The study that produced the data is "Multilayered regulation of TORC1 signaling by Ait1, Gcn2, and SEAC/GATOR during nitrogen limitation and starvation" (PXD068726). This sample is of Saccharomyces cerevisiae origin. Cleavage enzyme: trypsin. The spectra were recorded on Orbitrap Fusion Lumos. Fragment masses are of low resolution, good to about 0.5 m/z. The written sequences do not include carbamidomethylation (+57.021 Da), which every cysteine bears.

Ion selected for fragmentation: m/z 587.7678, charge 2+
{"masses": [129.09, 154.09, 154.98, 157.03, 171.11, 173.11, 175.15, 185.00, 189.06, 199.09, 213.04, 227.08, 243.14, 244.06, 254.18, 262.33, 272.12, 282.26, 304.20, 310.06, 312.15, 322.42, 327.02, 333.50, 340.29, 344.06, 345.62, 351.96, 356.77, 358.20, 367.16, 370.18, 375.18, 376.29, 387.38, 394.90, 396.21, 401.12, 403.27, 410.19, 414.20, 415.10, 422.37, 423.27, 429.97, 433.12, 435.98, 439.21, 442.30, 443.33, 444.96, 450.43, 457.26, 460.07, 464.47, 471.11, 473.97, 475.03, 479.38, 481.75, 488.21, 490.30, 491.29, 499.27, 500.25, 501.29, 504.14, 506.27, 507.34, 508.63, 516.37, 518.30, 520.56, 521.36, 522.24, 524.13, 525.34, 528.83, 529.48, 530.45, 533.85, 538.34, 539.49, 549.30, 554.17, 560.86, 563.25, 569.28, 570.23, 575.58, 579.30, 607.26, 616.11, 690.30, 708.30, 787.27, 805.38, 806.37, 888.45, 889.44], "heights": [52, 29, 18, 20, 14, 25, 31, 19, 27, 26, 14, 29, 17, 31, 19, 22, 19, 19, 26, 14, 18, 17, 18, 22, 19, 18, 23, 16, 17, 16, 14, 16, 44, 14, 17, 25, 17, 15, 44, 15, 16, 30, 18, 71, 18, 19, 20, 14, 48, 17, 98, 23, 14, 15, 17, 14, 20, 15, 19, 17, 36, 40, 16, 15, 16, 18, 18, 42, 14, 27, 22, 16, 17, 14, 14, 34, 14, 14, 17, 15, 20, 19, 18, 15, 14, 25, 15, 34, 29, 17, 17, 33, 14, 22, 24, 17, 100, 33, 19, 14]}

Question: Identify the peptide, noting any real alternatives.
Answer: TST[Phospho]PTTMLSR (probable)

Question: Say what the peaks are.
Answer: [(157.03, "y1-18"), (171.11, "b2-18"), (175.15, "y1"), (189.06, "b2"), (272.12, "b3-98"), (351.96, "b3-18"), (358.20, "y3-17"), (375.18, "y3"), (376.29, "y3 isotope"), (403.27, "y7^2+"), (444.96, "y8-98^2+"), (488.21, "y9-98^2+ or y4-18"), (506.27, "y4"), (507.34, "y4 isotope"), (607.26, "y5"), (690.30, "y6-18"), (708.30, "y6"), (805.38, "y7"), (806.37, "y7 isotope"), (888.45, "y8-98"), (889.44, "y8-98 isotope")]

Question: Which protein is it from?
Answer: Regulatory protein MIG1 (MIG1, P27705), residues 369 to 378.

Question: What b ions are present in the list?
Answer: b2.

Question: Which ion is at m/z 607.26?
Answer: The identity of the m/z 607.26 peak is y5: the last 5 residues (TMLSR), charge 1+.